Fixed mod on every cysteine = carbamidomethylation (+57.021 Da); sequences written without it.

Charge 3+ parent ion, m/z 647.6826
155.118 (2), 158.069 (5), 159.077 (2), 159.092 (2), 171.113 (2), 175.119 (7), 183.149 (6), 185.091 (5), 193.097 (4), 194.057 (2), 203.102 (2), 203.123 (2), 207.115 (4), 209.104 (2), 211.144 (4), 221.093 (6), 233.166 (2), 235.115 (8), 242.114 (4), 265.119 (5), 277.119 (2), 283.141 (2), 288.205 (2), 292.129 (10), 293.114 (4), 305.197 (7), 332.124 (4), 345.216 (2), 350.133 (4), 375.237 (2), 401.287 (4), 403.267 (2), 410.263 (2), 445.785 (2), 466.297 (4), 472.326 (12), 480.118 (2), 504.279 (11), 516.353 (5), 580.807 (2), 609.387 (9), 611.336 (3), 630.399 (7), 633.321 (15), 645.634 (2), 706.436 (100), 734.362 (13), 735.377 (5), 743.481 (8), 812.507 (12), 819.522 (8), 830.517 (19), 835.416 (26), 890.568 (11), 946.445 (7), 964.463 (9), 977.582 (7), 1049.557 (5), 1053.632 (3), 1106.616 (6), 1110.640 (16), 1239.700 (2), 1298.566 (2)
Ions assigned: 175.119 = y1 +R, 288.205 = y2 +L, 375.237 = y3 +S, 504.279 = y4 +E, 633.321 = y5 +E, 734.362 = y6 +T, 835.416 = y7 +T, 964.463 = y8 +E, 403.267 = b3 +K(me)LF, 516.353 = b4 +I, 630.399 = b6 +GG, 743.481 = b7 +L, 830.517 = b8 +S, 977.582 = b9 +F, 1106.616 = b10 +E, 946.445 = y8-H2O, 812.507 = b8-H2O
Peptide: K(me)LFIGGLSFETTEESLR (good)
Mods: methylation on K1; Elemental formula: C88H141N21O28; Calculated mass: 1940.0255 Da; Precursor error: +0.2 ppm; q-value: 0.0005; Source protein: Heterogeneous nuclear ribonucleoproteins A2/B1 (HNRNPA2B1, P22626); Protein positions: 22-38; Species: Homo sapiens

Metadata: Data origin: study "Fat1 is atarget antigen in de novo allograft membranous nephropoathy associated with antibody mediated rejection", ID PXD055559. Biological source: Homo sapiens. Sample conditions: material: kidney allograft glomeruli (laser-microdissected, FFPE). Enzyme: trypsin. Which instrument? Q Exactive.